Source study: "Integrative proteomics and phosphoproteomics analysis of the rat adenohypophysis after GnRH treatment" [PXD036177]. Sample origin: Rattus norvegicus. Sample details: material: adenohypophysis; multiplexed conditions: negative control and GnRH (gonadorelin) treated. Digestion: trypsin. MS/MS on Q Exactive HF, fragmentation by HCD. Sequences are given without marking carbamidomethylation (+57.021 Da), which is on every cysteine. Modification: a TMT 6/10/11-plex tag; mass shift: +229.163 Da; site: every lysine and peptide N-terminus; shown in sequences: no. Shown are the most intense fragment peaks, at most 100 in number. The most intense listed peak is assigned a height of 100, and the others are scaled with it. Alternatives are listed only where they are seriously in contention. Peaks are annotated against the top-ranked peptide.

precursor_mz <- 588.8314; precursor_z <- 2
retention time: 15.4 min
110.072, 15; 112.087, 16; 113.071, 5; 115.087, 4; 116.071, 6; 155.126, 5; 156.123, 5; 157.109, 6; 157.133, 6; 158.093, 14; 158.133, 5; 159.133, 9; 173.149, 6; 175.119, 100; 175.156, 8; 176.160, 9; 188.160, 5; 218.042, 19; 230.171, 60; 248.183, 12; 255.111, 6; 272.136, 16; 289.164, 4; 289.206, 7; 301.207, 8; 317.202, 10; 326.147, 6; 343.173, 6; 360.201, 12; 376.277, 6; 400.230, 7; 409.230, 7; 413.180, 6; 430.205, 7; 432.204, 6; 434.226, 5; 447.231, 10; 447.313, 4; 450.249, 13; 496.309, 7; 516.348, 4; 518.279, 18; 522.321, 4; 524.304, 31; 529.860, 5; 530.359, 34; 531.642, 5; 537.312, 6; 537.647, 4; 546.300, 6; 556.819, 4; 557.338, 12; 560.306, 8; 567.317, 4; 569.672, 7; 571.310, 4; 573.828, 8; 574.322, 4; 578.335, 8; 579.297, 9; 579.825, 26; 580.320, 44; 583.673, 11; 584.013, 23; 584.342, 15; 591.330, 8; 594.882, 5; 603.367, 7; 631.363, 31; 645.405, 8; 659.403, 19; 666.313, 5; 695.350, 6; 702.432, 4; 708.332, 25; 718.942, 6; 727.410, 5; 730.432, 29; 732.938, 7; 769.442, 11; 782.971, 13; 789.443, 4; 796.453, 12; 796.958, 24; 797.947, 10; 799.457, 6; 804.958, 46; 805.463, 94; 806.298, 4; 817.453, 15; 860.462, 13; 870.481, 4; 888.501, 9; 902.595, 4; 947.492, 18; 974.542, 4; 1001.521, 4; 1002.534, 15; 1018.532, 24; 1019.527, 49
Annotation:
- 112.087: imm(R-NH3)
- 157.109: y1-H2O
- 158.093: y1-NH3
- 175.119: y1
- 230.171: tag ion
- 272.136: y2-NH3
- 289.164: y2
- 289.206: a1
- 317.202: b1
- 343.173: y3-NH3
- 360.201: y3
- 430.205: y4-NH3
- 447.231: y4
- 518.279: b3
- 546.300: y5
- 579.825: parent-H2O++
- 580.320: parent-NH3++
- 603.367: a4
- 631.363: b4
- 702.432: a5
- 730.432: b5
- 799.457: b6-H2O
- 860.462: y8
- 888.501: b7
Peptide call: SSNLVSANR - 99%
Theoretical neutral mass: 1175.6461 Da; Intensity explained: 35%; Bond coverage: 7 of 8; Neutral mass: 1175.648 Da